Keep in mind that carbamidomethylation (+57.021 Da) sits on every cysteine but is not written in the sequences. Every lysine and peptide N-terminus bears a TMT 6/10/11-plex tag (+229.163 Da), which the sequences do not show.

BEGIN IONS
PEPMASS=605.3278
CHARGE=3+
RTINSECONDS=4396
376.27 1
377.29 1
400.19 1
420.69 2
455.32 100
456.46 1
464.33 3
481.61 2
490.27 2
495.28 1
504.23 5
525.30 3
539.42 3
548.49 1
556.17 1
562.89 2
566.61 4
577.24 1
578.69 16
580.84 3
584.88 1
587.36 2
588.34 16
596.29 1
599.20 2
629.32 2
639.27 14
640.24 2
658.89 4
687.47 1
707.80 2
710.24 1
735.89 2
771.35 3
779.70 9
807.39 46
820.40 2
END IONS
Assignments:
639.27  y7
807.39  y9 +PA
588.34  b8^2
525.30  y6-NH3
455.32  b6-H3PO4^2
539.42  b8-H3PO4^2
658.89  b11-H3PO4^2
771.35  b14-H3PO4^2
640.24  y7 isotope
Proposed peptide: LFRPPS[Phospho]PAPAAPGAR
P(correct): 99%
Runners-up: -
Theoretical neutral mass: 1812.9603 Da; Precursor error: +0.7 ppm; Intensity explained: 73%; Protein: Threonylcarbamoyl-AMP synthase (YRDC, Q86U90); Protein positions: 32-46; Species: Homo sapiens; Stretches of unproven order: L1-S6, P7-A8, P9-R15

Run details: This sample is of Homo sapiens origin. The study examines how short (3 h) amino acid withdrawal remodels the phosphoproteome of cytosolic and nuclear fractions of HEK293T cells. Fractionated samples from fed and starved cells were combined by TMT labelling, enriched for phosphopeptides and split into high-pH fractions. Sample conditions: strain: HEK293T; material: cells; extract: phosphopeptide enrichment (Fe-NTA); fraction: 1. The sample was digested using trypsin. Note that the data were acquired on Orbitrap Fusion Lumos with CID fragmentation. Low-resolution MS/MS; allow 0.5 m/z on fragment masses.